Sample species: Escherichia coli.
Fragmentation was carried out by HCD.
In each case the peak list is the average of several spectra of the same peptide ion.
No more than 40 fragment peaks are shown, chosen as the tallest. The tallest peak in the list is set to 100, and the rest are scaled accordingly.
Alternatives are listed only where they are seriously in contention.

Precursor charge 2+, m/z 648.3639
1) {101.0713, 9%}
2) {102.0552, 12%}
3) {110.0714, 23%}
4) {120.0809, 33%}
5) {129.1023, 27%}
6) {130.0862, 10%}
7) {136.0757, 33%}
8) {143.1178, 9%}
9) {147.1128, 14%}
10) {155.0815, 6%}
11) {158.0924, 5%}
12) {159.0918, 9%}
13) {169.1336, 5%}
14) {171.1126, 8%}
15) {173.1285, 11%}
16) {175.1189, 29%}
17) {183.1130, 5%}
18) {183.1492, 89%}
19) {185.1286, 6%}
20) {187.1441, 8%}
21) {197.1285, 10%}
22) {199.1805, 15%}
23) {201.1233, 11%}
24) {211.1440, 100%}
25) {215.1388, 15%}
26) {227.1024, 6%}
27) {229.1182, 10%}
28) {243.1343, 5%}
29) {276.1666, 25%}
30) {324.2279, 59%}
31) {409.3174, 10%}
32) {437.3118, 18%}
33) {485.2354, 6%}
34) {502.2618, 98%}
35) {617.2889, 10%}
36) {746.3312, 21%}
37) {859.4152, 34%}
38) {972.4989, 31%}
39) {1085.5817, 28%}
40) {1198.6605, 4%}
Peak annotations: imm. E = 102.0552, y1-NH3 = 158.0924, y1 = 175.1189, a2 = 183.1492, b2 = 211.1440, int. IE-CO = 215.1388, int. PE = 227.1024, int. IE = 243.1343, y2 = 276.1666, b3 = 324.2279, a4 = 409.3174, b4 = 437.3118, y4-NH3 = 485.2354, y4 = 502.2618, y5 = 617.2889, y6 = 746.3312, y7 = 859.4152, y8 = 972.4989, y9 = 1085.5817, y10 = 1198.6605
Suggested sequence: PLLLIEDPETR (0.99)
Molecular formula: C58H98N14O19
Calculated monoisotopic mass: 1294.7133 Da
Explained intensity: 70%
Backbone bonds with an ion: 9 of 10
From protein: Uncharacterized protein YbjD (ybjD, P75828)
Protein positions: 288-298
Residues whose order the peaks leave open: P8-E9